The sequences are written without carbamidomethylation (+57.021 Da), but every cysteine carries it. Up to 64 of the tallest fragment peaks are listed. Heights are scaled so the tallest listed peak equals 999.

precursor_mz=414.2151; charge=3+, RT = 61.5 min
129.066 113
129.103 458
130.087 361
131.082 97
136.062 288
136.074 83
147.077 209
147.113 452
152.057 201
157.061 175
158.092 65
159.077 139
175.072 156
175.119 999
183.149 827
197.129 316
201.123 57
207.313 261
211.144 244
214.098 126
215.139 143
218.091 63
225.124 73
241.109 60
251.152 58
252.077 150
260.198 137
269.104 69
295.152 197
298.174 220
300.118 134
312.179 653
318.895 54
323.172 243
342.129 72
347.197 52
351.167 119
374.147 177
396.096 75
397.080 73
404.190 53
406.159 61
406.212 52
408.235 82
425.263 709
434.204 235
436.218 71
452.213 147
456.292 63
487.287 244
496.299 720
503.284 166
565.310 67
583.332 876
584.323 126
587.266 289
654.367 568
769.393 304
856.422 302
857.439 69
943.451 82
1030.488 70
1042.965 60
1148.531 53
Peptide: PLSSSDASALHR
P(correct): 0.99
Chemical formula: C51H85N17O19 | Precursor mass error: +2.2 ppm | Matched intensity: 59% | Cleavages seen: 10 of 11 | From protein: Rho GTPase-activating protein 45 (Arhgap45, Q3TBD2) | Protein positions: 1030-1041 | Organism: Mus musculus | Precursor neutral mass: 1239.623 Da | Residues whose order the peaks leave open: P1-L2
Explained peaks: 175.119 y1, 312.179 y2, 425.263 y3, 496.299 y4, 583.332 y5, 654.367 y6, 769.393 y7, 856.422 y8, 943.451 y9, 1030.488 y10, 211.144 b2, 298.174 b3, 587.266 b6, 158.092 y1-NH3, 295.152 y2-NH3, 408.235 y3-NH3, 565.310 y5-H2O, 183.149 a2, 131.082 internal AS-CO, 147.077 internal SS-CO, 157.061 internal SS-H2O, 159.077 internal AS, 175.072 internal SS, 201.123 internal LS, 251.152 internal LH

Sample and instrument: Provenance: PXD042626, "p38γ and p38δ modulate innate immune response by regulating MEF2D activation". The sample was prepared from Mus musculus. The study asks which substrates the alternative p38 kinases p38γ and p38δ phosphorylate in LPS-stimulated macrophages, using mice expressing kinase-inactive p38γ and lacking p38δ (KIKO), double knockout mice and wild type. Peritoneal macrophages, unstimulated or LPS-stimulated, were compared by phosphoproteomics in triplicate. The proteins were cleaved with trypsin. Measurements were performed with Q Exactive HF as the instrument.